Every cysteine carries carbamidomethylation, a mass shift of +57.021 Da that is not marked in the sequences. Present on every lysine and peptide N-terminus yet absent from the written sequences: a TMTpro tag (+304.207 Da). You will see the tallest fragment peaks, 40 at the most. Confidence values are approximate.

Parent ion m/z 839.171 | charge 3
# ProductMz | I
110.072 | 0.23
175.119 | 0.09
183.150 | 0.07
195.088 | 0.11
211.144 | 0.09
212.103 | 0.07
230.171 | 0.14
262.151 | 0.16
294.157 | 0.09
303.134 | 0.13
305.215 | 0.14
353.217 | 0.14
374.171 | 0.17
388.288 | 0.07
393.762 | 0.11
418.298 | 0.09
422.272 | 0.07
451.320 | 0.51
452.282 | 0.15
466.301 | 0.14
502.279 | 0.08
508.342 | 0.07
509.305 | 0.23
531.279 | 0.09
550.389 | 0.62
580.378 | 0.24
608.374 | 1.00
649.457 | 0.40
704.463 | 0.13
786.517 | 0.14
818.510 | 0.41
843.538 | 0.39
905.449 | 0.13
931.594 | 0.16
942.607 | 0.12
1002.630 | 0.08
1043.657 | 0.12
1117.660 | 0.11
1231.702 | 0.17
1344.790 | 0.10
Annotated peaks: Imm-H 110.072 | int. PI-CO 183.150 | int. GH 195.088 | int. PI 211.144 | int. VGH 294.157 | whole tag 305.215 | y4 2+ 393.762 | y5 2+ 422.272 | y1 451.320 | b1 452.282 | b2 509.305 | y2 550.389 | a3 580.378 | b3 608.374 | y3 649.457 | y4 786.517 | b5 818.510 | y5 843.538 | b6 931.594 | y6 942.607 | b7 1002.630 | y7 1043.657 | b8 1117.660 | b10 1231.702 | b11 1344.790
Peptide: FGVPIIADGGIQTVGHVVK, very strong
Modifications: only the fixed ones
Molecular formula: C104[13C]14H193N25[15N]4O30
Share of listed intensity explained: 77%
Cleavages seen: 16 of 18
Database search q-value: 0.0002
Protein: Inosine-5'-monophosphate dehydrogenase 1 (IMPDH1, P20839)
Stretches of unproven order: P4-I5

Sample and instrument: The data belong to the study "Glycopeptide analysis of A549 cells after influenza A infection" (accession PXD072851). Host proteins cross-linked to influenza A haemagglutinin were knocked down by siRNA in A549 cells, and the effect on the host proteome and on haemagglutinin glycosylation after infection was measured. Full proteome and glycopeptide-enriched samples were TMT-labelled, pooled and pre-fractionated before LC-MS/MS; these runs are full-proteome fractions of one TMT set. Recorded for this sample: organism: Homo sapiens; influenza A virus; strain: A549; material: cells; fraction: F14. The proteins underwent trypsin digestion. Fragmentation by HCD.